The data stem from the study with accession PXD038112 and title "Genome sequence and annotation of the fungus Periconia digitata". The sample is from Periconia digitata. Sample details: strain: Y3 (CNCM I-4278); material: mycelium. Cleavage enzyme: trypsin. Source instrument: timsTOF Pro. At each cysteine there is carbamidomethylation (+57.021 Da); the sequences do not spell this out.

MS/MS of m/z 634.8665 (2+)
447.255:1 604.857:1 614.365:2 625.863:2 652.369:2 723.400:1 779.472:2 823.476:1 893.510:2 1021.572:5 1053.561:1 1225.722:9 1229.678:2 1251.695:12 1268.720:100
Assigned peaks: 447.255 (y4), 652.369 (b5), 893.510 (b8), 1021.572 (b9), 625.863 (p-H2O(2+))
Ranking:
  (carb)-RPLLEAVAQTK | very low
Precursor neutral mass: 1267.718 Da